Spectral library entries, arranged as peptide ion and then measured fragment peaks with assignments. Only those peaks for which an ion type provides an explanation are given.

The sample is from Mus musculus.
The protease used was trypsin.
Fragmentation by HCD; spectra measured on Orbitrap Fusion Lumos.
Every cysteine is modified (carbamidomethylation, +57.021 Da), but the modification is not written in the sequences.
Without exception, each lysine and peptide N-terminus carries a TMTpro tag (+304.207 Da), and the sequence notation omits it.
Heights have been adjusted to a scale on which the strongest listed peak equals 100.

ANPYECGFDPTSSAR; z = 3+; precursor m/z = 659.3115
102.055 / 2 imm. E
120.081 / 7 imm. F
136.076 / 2 imm. Y
175.119 / 6 y(1)
218.060 / 4 int. CG
233.129 / 7 int. PY-CO
261.124 / 2 int. PY
293.113 / 1 int. YE
305.215 / 3 whole tag
309.665 / 3 y(6)²⁺
333.189 / 2 y(3)
348.257 / 3 a(1)
365.128 / 3 int. CGF
376.252 / 10 b(1)
390.167 / 3 int. PYE
420.221 / 4 y(4)
462.300 / 4 a(2)
480.156 / 3 int. CGFD
490.296 / 100 b(2)
503.263 / 1 y(5)-H2O
521.269 / 4 y(5)
587.349 / 3 b(3)
600.312 / 4 y(6)-H2O
601.296 / 4 y(6)-NH3
618.322 / 68 y(6)
722.417 / 5 a(4)
733.348 / 9 y(7)
750.412 / 9 b(4)
851.461 / 2 a(5)
879.456 / 9 b(5)
937.440 / 9 y(9)
1096.506 / 2 b(7)
1097.472 / 8 y(10)
1208.505 / 2 y(11)-H2O
1226.513 / 6 y(11)
Confidence in the match: 99%

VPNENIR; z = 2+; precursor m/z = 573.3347
102.055 / 5 imm. E
158.093 / 12 y(1)-NH3
175.119 / 60 y(1)
271.177 / 9 y(2)-NH3
288.204 / 12 y(2)
305.215 / 24 whole tag
341.146 / 33 int. PNE
358.136 / 6 int. NEN
376.288 / 39 a(1)
385.220 / 20 y(3)-NH3
402.246 / 36 y(3)
404.283 / 100 b(1)
455.189 / 46 int. PNEN
531.288 / 8 y(4)
568.273 / 25 int. PNENI
615.380 / 17 b(3)
628.305 / 11 y(5)-NH3
645.332 / 5 y(5)
725.359 / 47 y(6)-NH3
742.386 / 85 y(6)
744.422 / 13 b(4)
858.463 / 15 b(5)
Confidence in the match: 99%

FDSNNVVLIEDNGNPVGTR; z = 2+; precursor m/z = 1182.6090
175.118 / 15 y(1)
424.290 / 21 a(1)
452.281 / 19 b(1)
567.310 / 62 b(2)
768.387 / 32 b(4)
814.420 / 100 y(8)
882.427 / 43 b(5)
929.441 / 20 y(9)
981.498 / 46 b(6)
1080.557 / 30 b(7)
1171.573 / 40 y(11)
1193.647 / 28 b(8)
1284.656 / 24 y(12)
1383.737 / 24 y(13)
1797.896 / 21 y(17)
Confidence in the match: 99%

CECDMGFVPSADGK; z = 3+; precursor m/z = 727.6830
104.053 / 9 imm. M
120.081 / 61 imm. F
157.097 / 10 int. PS-CO
159.077 / 3 int. SA
167.082 / 7 int. PS-H2O
185.092 / 11 int. PS
238.119 / 9 int. PSA-H2O
256.129 / 3 int. PSA
276.065 / 4 int. CD
304.097 / 2 int. DMG
305.215 / 12 whole tag
371.156 / 11 int. PSAD
430.744 / 3 y(6)-H2O²⁺
439.749 / 35 y(6)²⁺
451.321 / 14 y(1)
465.245 / 17 b(1)
508.342 / 50 y(2)
594.289 / 17 b(2)
623.369 / 32 y(3)
694.407 / 28 y(4)
754.320 / 9 b(3)
763.428 / 4 y(5)-H2O
781.439 / 31 y(5)
851.334 / 5 b(4)-H2O
860.480 / 5 y(6)-H2O
869.347 / 70 b(4)
878.492 / 82 y(6)
972.386 / 3 a(5)
1000.387 / 19 b(5)
1029.415 / 3 a(6)
1039.400 / 3 b(6)-H2O
1057.409 / 100 b(6)
1176.483 / 26 a(7)
1204.477 / 46 b(7)
1275.548 / 4 a(8)
1303.545 / 11 b(8)
Confidence in the match: 99%

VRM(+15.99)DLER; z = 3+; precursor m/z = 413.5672
102.055 / 7 imm. E
112.087 / 16 imm. R-NH3
158.093 / 13 y(1)-NH3
175.119 / 84 y(1)
280.696 / 6 b(2)²⁺
287.135 / 5 y(2)-NH3
304.162 / 9 y(2)
305.215 / 27 whole tag
354.211 / 6 b(3)²⁺
376.290 / 15 a(1)
392.234 / 100 p-CH4SO³⁺
404.284 / 19 b(1)
411.728 / 7 b(4)²⁺
417.246 / 47 y(3)
532.273 / 21 y(4)
543.358 / 8 b(2)-NH3
615.311 / 27 y(5)-CH4SO
Confidence in the match: 99%